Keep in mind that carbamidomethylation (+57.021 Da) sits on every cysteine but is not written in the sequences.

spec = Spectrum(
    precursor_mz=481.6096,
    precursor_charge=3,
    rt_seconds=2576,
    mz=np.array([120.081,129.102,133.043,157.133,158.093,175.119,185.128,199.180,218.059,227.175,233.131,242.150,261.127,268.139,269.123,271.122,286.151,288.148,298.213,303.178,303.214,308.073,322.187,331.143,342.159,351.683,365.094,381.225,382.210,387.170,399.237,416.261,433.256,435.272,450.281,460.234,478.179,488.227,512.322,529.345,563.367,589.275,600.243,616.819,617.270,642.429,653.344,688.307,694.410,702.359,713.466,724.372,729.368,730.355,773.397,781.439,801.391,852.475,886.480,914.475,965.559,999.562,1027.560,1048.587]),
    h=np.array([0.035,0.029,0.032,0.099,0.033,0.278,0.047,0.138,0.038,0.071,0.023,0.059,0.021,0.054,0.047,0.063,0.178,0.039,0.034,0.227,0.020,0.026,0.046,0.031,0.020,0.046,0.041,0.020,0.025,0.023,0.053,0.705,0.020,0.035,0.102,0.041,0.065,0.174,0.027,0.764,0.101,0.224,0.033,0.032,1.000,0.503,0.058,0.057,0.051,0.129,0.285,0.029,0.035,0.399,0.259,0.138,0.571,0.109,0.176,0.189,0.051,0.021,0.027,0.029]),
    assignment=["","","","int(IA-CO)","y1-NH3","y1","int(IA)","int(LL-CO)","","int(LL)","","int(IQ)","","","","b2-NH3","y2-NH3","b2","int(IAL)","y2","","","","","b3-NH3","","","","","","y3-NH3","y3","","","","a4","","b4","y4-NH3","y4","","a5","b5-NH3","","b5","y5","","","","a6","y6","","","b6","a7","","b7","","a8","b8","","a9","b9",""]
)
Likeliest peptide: MRAEEIALLIQR [99%]
Formula: C62H111N19O18S; Mass error: -0.4 ppm; Cleavages seen: 9 of 11; Residues whose order the peaks leave open: M1-R2, A3-E4

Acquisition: Sample conditions: run type: standard. MS2 fragmentation method: HCD. Origin: chemical peptide synthesis.